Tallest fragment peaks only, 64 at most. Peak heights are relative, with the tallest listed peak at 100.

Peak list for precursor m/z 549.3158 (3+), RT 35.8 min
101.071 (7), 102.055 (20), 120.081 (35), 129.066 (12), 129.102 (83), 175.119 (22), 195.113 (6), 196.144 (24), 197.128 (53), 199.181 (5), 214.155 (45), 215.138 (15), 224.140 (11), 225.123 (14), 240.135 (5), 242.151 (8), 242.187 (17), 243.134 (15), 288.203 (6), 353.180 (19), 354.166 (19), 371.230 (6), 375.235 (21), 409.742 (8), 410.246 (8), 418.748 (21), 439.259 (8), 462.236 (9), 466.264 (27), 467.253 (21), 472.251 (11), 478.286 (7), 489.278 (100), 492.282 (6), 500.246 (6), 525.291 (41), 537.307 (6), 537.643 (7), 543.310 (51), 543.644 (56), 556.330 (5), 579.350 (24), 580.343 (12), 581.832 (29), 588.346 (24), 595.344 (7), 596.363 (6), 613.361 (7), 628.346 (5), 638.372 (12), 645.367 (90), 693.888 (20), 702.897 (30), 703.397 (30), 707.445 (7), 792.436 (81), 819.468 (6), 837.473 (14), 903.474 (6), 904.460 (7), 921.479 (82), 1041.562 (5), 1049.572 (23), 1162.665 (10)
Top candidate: QIEILKEFGVNSIR (prob. 99%)
Precursor error: +3.4 ppm; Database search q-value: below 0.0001; Neutral mass: 1644.926 Da
Peak assignments:
175.119,y1
288.203,y2
375.235,y3
489.278,y4
588.346,y5
645.367,y6
792.436,y7
921.479,y8
1049.572,y9
525.291,y9^2
1162.665,y10
581.832,y10^2
638.372,y11^2
702.897,y12^2
242.151,b2
472.251,y4-17
628.346,y6-17
903.474,y8-18
904.460,y8-17
693.888,y12-18^2
224.140,b2-18
225.123,b2-17
353.180,b3-18
354.166,b3-17
466.264,b4-18
467.253,b4-17
579.350,b5-18
707.445,b6-18
837.473,b7-17
418.748,b7-18^2
492.282,b8-18^2
1041.562,b9-17
101.071,a1
214.155,a2
543.310,precursor-18^3
543.644,precursor-17^3
215.138,internal IE-28
242.187,internal LK
243.134,internal IE
371.230,internal LKE
462.236,internal KEFG
102.055,immonium E
120.081,immonium F
703.397,y12^2+i

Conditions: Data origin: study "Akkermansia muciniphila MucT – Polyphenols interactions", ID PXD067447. Material from Akkermansia muciniphila ATCC BAA-835 was analysed. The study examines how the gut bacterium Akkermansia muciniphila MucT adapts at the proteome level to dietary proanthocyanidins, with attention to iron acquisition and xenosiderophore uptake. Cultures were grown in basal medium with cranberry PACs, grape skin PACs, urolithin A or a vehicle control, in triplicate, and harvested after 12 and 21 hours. Cell pellets lysed by sonication in Tris buffer, proteins reduced, alkylated and trypsin digested; peptides analysed by nanoLC-MS/MS on an nLC1000 with an Orbitrap Exploris 480. Enzymatic digestion was performed using trypsin. The spectra come from Orbitrap Exploris 480, and fragmentation was by HCD.